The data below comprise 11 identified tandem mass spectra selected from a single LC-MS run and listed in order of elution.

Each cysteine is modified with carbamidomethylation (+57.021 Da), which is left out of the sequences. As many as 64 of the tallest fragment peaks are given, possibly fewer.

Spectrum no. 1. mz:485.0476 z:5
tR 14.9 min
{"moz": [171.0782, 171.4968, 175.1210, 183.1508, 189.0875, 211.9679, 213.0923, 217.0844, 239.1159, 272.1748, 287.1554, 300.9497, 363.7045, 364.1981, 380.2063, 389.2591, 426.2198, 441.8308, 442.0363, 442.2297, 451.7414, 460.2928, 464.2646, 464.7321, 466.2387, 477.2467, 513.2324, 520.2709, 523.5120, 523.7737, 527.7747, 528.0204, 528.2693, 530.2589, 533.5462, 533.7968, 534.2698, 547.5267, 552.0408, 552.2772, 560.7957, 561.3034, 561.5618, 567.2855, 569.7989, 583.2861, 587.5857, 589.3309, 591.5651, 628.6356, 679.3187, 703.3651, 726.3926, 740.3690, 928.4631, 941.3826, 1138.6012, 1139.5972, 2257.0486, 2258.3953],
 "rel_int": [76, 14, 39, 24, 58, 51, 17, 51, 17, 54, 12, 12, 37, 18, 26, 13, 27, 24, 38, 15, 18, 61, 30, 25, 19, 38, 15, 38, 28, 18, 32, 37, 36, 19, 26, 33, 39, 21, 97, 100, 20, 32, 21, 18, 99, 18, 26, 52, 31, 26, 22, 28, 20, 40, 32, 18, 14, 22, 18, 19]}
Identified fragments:
175.1210	y_1
389.2591	y_3
460.2928	y_4
589.3309	y_5
726.3926	y_6
363.7045	y_6(2+)
928.4631	y_8
464.7321	y_8(2+)
1138.6012	y_10
569.7989	y_10(2+)
380.2063	y_10(3+)
703.3651	y_18(3+)
441.8308	y_19(5+)
217.0844	b_2
560.7957	y_10-H2O(2+)
189.0875	a_2
464.2646	internal PKTH
Match: TDPPKTHMTHHPISDHEATLR (very likely)
Chemical formula: C103H161N33O33S
Calculated mass: 2420.1655 Da
Backbone bonds with an ion: 9 of 20
Species: Homo sapiens
Neutral mass: 2420.202 Da

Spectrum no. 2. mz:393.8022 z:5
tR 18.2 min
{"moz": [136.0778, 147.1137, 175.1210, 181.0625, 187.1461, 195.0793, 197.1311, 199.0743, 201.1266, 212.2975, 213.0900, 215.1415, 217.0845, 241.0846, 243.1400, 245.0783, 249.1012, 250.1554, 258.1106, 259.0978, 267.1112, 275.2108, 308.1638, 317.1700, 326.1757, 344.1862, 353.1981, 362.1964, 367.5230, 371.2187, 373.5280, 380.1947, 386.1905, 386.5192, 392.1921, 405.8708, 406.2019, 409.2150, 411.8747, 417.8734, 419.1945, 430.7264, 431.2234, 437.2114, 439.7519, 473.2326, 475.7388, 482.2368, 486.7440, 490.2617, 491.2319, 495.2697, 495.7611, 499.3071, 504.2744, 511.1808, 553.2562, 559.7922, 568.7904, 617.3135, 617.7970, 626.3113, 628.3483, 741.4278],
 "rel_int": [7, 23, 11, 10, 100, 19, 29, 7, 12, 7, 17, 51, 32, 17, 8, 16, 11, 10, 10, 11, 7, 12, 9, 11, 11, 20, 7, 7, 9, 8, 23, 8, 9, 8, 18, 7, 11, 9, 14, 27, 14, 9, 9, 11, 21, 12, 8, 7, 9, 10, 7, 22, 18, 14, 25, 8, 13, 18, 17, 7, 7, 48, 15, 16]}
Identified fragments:
147.1137	y_1
275.2108	y_2
499.3071	y_4
250.1554	y_4(2+)
628.3483	y_5
741.4278	y_6
371.2187	y_6(2+)
439.7519	y_7(2+)
504.2744	y_8(2+)
568.7904	y_9(2+)
626.3113	y_10(2+)
417.8734	y_10(3+)
215.1415	b_2
344.1862	b_3
473.2326	b_4
495.2697	y_8-H2O(2+)
495.7611	y_8-NH3(2+)
559.7922	y_9-H2O(2+)
617.3135	y_10-H2O(2+)
617.7970	y_10-NH3(2+)
197.1311	b_2-H2O
326.1757	b_3-H2O
187.1461	a_2
199.0743	internal ES-H2O
217.0845	internal ES
241.0846	internal EE-H2O
245.0783	internal DE
249.1012	internal EH-H2O
258.1106	internal EQ
259.0978	internal EE
267.1112	internal EH
353.1981	internal SHK
380.1947	internal EHL
511.1808	internal DEEH
Match: TIEEQLDEEHLESHKK (near certain)
Chemical formula: C83H133N23O32
Calculated mass: 1963.9487 Da
Backbone bonds with an ion: 12 of 15
Species: Homo sapiens
Neutral mass: 1963.975 Da

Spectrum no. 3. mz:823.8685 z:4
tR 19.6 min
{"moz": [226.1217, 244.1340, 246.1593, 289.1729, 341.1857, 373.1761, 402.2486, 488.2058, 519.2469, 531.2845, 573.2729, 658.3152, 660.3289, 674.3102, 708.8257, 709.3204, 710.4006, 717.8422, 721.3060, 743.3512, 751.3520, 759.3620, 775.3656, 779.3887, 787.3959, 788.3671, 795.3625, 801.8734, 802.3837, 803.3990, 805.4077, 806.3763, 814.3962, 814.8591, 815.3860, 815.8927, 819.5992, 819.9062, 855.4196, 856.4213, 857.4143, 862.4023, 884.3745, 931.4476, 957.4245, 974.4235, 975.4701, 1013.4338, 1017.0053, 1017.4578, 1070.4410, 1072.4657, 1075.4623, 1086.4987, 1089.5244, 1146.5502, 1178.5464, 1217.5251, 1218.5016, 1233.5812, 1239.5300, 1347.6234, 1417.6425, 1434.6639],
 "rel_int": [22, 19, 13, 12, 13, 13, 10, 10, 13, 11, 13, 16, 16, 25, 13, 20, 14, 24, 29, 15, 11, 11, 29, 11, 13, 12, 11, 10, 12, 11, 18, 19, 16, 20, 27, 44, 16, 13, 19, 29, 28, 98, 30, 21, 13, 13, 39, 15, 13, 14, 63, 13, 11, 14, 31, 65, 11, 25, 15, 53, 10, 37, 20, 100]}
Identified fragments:
519.2469	y_4
721.3060	y_6
884.3745	y_7
1070.4410	y_9
244.1340	b_2
373.1761	b_3
488.2058	b_4
801.8734	b_14(2+)
226.1217	b_2-H2O
Match: DKEDTQVDSEARPMKDETFGEYSDNEEK (very likely)
Chemical formula: C135H206N36O58S
Calculated mass: 3291.3997 Da
Backbone bonds with an ion: 8 of 27
Neutral mass: 3291.445 Da

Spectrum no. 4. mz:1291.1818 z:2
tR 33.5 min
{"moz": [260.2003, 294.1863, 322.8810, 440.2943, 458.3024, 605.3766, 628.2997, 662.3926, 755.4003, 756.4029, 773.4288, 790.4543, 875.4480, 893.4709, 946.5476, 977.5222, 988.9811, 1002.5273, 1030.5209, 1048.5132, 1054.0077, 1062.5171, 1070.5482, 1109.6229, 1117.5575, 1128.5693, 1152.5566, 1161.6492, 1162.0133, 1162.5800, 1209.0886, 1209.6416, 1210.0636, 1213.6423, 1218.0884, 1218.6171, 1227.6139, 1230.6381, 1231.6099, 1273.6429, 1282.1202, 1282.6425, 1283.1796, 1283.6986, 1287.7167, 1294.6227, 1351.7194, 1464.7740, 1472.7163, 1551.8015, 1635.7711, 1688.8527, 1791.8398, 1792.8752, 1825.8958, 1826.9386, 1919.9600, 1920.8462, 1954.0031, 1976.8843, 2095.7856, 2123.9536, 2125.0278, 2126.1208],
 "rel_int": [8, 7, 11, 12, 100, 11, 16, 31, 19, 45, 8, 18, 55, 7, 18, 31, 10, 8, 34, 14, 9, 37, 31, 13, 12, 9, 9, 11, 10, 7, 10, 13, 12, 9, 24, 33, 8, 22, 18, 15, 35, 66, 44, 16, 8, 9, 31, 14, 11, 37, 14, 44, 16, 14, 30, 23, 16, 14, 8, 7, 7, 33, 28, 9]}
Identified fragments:
260.2003	y_2
458.3024	y_4
605.3766	y_5
662.3926	y_6
790.4543	y_7
946.5476	y_9
1109.6229	y_10
1351.7194	y_13
1464.7740	y_14
1551.8015	y_15
1688.8527	y_16
1954.0031	y_18
977.5222	y_18(2+)
1070.5482	y_20(2+)
628.2997	b_7
756.4029	b_8
893.4709	b_9
1030.5209	b_10
1117.5575	b_11
1230.6381	b_12
1472.7163	b_15
1635.7711	b_16
1919.9600	b_19
988.9811	b_20(2+)
1062.5171	b_21(2+)
1218.0884	b_24(2+)
440.2943	y_4-H2O
773.4288	y_7-NH3
875.4480	b_9-H2O
1054.0077	b_21-NH3(2+)
1152.5566	b_23-H2O(2+)
1209.0886	b_24-H2O(2+)
1002.5273	a_10
1282.6425	precursor-NH3(2+)
Match: VGAVDADKHHSLGGQYGVQGFPTIK (near certain)
Chemical formula: C115H177N33O35
Calculated mass: 2580.3085 Da
Backbone bonds with an ion: 15 of 24
Species: Homo sapiens
Neutral mass: 2580.349 Da

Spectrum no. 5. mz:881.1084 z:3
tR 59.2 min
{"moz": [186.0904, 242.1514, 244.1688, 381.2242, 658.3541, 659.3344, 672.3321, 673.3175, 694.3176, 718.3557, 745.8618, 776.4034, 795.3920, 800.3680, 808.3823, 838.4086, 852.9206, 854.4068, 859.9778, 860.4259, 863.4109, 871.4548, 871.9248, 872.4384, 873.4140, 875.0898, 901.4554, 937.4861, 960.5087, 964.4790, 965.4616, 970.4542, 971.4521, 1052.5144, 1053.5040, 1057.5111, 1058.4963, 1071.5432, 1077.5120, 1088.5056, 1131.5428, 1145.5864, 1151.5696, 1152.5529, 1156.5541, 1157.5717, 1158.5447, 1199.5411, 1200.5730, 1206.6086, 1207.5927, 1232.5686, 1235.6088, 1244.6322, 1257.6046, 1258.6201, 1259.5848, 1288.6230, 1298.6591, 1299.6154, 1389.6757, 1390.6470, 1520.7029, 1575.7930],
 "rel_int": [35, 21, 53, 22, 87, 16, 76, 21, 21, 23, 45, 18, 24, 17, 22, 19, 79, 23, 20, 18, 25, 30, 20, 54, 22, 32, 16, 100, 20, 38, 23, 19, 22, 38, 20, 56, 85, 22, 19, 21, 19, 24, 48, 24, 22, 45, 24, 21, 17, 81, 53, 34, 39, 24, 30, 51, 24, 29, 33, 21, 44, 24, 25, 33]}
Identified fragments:
244.1688	y_2
381.2242	y_3
937.4861	y_8
1052.5144	y_9
1151.5696	y_10
1298.6591	y_11
718.3557	y_12(2+)
964.4790	b_8
1206.6086	b_10
672.3321	b_11(2+)
745.8618	b_12(2+)
795.3920	b_13(2+)
852.9206	b_14(2+)
901.4554	b_15(2+)
1199.5411	b_20(2+)
875.0898	precursor-H2O(3+)
694.3176	internal PSEKDH
Match: VREFTMAEIEHFVDPSEKDHPK (very likely)
Chemical formula: C117H177N31O37S
Calculated mass: 2640.2642 Da
Backbone bonds with an ion: 9 of 21
Species: Homo sapiens
Neutral mass: 2640.303 Da

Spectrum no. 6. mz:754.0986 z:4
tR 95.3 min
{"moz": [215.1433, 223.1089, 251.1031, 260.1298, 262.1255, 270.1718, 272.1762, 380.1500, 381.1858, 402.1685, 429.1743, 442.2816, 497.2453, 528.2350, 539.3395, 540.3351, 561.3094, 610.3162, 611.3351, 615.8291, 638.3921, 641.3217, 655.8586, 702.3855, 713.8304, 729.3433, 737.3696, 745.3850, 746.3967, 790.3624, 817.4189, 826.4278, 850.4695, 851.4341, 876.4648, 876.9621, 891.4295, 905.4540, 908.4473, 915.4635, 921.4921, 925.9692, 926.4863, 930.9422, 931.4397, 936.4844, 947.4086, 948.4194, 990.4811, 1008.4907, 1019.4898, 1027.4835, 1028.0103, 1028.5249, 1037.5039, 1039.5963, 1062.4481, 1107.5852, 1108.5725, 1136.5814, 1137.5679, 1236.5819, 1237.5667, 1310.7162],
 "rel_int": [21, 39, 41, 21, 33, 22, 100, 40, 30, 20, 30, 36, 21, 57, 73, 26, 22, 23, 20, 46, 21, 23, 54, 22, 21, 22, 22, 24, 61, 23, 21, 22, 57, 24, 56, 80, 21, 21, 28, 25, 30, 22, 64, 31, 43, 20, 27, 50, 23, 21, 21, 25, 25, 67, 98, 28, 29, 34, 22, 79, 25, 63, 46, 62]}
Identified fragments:
850.4695	y_7
921.4921	y_8
1107.5852	y_9
930.9422	y_15(2+)
251.1031	b_2
380.1500	b_3
223.1089	a_2
931.4397	y_15(2+) M+1
Match: SYEDMIGEEVPSDQYYWAPLAQHER (very likely)
Chemical formula: C134H189N33O45S
Calculated mass: 3012.3236 Da
Backbone bonds with an ion: 6 of 24
Species: Homo sapiens
Neutral mass: 3012.365 Da

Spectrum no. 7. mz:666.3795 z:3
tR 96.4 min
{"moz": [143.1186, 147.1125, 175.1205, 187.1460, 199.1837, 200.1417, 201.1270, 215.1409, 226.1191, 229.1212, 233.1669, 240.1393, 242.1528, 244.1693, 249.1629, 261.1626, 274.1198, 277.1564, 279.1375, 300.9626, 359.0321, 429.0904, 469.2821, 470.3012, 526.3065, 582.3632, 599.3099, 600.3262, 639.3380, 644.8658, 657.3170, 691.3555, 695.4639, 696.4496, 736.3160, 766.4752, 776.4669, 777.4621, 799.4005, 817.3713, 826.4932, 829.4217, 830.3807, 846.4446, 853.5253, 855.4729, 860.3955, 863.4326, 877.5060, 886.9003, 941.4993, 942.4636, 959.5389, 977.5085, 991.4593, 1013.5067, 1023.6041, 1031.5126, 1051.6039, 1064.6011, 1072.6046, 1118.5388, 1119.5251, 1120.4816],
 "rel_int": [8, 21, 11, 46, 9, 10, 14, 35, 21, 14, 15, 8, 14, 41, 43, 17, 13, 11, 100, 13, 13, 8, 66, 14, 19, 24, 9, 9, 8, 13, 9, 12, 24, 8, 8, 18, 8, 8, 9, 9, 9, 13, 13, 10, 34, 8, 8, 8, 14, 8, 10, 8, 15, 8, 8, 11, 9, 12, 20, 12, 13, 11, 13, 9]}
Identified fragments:
147.1125	y_1
244.1693	y_2
469.2821	y_4
582.3632	y_5
766.4752	y_7
853.5253	y_8
1023.6041	y_10
215.1409	b_2
600.3262	b_6
1031.5126	b_11
799.4005	b_8-NH3
1013.5067	b_11-H2O
187.1460	a_2
Match: TILQGSSEGTGLSALLPQPK (near certain)
Chemical formula: C87H149N23O30
Calculated mass: 1996.0841 Da
Backbone bonds with an ion: 10 of 19
Species: Homo sapiens
Neutral mass: 1996.117 Da

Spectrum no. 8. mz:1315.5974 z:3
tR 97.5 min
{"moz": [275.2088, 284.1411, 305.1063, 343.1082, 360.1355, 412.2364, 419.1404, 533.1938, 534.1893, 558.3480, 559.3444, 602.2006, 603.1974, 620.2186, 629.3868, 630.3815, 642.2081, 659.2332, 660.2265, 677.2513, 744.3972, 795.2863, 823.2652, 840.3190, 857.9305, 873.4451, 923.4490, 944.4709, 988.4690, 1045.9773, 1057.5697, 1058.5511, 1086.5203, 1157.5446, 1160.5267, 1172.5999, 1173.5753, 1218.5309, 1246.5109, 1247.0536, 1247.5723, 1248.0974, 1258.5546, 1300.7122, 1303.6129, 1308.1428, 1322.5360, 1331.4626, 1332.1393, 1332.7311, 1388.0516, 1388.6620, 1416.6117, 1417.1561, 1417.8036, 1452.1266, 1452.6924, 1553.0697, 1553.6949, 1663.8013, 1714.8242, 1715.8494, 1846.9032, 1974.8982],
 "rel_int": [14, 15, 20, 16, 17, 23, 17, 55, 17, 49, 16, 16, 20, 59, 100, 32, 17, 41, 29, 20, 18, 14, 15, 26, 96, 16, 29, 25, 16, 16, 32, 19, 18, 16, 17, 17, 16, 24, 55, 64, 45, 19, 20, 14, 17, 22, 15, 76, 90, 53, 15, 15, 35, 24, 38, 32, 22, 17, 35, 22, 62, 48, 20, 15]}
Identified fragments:
275.2088	y_2
558.3480	y_4
629.3868	y_5
744.3972	y_6
873.4451	y_7
944.4709	y_8
1057.5697	y_9
1172.5999	y_10
1300.7122	y_11
857.9305	y_15(2+)
923.4490	y_16(2+)
1160.5267	y_20(2+)
419.1404	b_3
533.1938	b_4
620.2186	b_5
677.2513	b_6
602.2006	b_5-H2O
603.1974	b_5-NH3
659.2332	b_6-H2O
823.2652	b_7-NH3
1322.5360	b_13-H2O
360.1355	internal MNN
412.2364	internal PWK
Match: [+42.0106]-MMNNSGYSDAGLGLGDETDEMPSTEKDLAEDAPWKK (very likely)
Chemical formula: C165H254N42O64S3
Calculated mass: 3943.7074 Da
Backbone bonds with an ion: 16 of 35
Species: Homo sapiens
Neutral mass: 3943.770 Da

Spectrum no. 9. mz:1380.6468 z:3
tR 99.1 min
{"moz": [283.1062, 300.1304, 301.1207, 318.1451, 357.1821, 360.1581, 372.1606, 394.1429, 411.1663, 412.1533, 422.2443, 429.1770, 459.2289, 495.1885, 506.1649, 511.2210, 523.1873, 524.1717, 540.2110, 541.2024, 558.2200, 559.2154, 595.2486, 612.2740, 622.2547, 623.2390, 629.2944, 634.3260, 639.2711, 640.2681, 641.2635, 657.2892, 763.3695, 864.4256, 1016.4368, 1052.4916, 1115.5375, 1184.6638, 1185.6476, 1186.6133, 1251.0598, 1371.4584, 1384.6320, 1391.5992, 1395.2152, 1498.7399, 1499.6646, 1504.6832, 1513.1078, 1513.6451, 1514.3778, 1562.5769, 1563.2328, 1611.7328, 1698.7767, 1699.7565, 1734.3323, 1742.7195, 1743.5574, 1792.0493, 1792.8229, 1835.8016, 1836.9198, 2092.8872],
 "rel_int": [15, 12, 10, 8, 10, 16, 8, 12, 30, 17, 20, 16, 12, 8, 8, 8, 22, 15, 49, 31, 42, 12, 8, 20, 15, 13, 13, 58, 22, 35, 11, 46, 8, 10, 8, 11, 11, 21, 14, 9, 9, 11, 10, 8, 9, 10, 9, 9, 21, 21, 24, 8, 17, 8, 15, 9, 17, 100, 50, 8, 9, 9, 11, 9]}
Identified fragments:
422.2443	y_3
634.3260	y_5
763.3695	y_6
864.4256	y_7
1052.4916	y_9
1384.6320	y_13
1698.7767	y_16
301.1207	b_3
429.1770	b_4
558.2200	b_5
657.2892	b_6
1016.4368	b_9
1504.6832	y_26-NH3(2+)
283.1062	b_3-H2O
411.1663	b_4-H2O
412.1533	b_4-NH3
540.2110	b_5-H2O
639.2711	b_6-H2O
640.2681	b_6-NH3
629.2944	a_6
300.1304	internal GNQ
357.1821	internal QEV
360.1581	internal PFD
459.2289	internal VPFD
Match: EGNQEVPFDVPELWYEDEKHSLNSSSASTTEPDFQK (very likely)
Chemical formula: C181H263N45O67
Calculated mass: 4138.8556 Da
Backbone bonds with an ion: 12 of 35
Species: Homo sapiens
Neutral mass: 4138.919 Da

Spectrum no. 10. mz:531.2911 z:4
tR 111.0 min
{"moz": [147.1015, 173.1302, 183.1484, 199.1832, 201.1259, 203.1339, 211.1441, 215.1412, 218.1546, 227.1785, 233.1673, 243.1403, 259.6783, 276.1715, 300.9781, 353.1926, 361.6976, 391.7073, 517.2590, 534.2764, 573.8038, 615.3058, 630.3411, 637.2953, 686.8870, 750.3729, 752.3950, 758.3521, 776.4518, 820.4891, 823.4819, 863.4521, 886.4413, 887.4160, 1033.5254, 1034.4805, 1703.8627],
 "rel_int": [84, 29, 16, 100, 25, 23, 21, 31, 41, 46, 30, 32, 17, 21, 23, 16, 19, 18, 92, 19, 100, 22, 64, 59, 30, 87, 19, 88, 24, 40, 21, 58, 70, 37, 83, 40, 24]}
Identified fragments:
218.1546	y_2
758.3521	y_6
886.4413	y_7
1033.5254	y_8
517.2590	y_8(2+)
573.8038	y_9(2+)
630.3411	y_10(2+)
686.8870	y_11(2+)
637.2953	b_5
750.3729	b_6
863.4521	b_7
201.1259	y_2-NH3
Match: YKETDLLILFKDDYFAK (very likely)
Chemical formula: C102H152N20O29
Calculated mass: 2121.1034 Da
Backbone bonds with an ion: 8 of 16
Species: Homo sapiens
Neutral mass: 2121.135 Da

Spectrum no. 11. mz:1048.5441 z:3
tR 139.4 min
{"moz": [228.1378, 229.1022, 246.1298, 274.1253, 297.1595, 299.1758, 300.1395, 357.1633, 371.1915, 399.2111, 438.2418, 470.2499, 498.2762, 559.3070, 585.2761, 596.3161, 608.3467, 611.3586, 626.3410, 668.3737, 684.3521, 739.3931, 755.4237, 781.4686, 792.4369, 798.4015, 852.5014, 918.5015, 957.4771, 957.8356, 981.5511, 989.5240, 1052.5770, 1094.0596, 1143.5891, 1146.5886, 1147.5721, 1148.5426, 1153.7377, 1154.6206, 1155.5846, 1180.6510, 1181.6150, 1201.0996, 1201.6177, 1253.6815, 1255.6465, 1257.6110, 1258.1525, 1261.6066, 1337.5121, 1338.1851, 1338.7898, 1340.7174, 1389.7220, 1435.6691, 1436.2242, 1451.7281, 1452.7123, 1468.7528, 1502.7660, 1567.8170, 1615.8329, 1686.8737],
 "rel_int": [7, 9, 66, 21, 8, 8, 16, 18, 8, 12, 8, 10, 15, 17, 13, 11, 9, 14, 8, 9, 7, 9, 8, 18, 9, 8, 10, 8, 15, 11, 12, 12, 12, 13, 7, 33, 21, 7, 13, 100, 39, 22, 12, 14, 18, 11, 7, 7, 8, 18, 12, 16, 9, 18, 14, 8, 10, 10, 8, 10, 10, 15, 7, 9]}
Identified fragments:
438.2418	y_3
608.3467	y_5
739.3931	y_6
1261.6066	y_10
1502.7660	y_12
1615.8329	y_13
1686.8737	y_14
1094.0596	y_19(2+)
1143.5891	y_20(2+)
1201.0996	y_21(2+)
274.1253	b_2
470.2499	b_4
246.1298	a_2
357.1633	internal PVC
585.2761	internal PVCID
Match: CLPVCIDVGTDNIALLKDPFYMGLYQK (very likely)
Chemical formula: C142H223N33O41S3
Calculated mass: 3142.5541 Da
Backbone bonds with an ion: 12 of 26
Species: Homo sapiens
Neutral mass: 3142.610 Da

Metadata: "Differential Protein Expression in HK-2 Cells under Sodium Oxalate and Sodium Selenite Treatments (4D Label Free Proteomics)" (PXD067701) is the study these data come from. The sample was sourced from Homo sapiens. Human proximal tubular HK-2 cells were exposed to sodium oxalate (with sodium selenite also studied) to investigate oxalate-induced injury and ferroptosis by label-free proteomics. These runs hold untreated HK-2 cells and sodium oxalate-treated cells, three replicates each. Sample details: strain: HK-2; material: cells. The proteins were cleaved with trypsin. The peptide ions were fragmented by HCD; the mass spectrometer was Q Exactive.